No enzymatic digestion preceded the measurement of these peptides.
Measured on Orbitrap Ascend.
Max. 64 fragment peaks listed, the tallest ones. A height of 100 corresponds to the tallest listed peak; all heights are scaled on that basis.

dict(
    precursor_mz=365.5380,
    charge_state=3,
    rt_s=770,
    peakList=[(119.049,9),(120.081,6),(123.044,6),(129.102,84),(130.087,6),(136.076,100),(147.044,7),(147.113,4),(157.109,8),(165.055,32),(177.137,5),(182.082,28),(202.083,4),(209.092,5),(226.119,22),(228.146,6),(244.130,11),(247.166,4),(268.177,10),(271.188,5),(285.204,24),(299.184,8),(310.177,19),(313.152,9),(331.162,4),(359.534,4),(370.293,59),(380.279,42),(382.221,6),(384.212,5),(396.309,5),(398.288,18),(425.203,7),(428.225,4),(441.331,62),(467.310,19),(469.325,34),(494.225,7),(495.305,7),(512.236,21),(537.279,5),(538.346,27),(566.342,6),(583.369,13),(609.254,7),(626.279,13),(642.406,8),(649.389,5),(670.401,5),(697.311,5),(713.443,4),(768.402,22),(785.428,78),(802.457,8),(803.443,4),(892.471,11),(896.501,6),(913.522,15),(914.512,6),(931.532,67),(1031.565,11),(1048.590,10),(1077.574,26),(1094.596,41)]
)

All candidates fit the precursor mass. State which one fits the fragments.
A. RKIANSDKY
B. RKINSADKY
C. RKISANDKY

Answer: A, RKIANSDKY. b and y ions matched in the spectrum: 13 for A, 9 for B and 9 for C.

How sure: very strong
Assignments:
| m/z | ion |
|---|---|
| 136.076 | imm Y |
| 182.082 | y(1) |
| 202.083 | int. NS |
| 244.130 | int. DK |
| 268.177 | b(2)-NH3 |
| 285.204 | b(2) |
| 310.177 | y(2) |
| 313.152 | int. SDK-H2O |
| 331.162 | int. SDK |
| 359.534 | parent-H2O 3+ |
| 370.293 | a(3) |
| 380.279 | b(3)-H2O |
| 384.212 | b(7)-H2O 2+ |
| 398.288 | b(3) |
| 425.203 | y(3) |
| 441.331 | a(4) |
| 469.325 | b(4) |
| 494.225 | y(4)-H2O |
| 512.236 | y(4) |
| 566.342 | b(5)-NH3 |
| 583.369 | b(5) |
| 609.254 | y(5)-NH3 |
| 626.279 | y(5) |
| 642.406 | a(6) |
| 670.401 | b(6) |
| 697.311 | y(6) |
| 768.402 | b(7)-NH3 |
| 785.428 | b(7) |
| 896.501 | b(8)-NH3 |
| 913.522 | b(8) |
| 1094.596 | parent |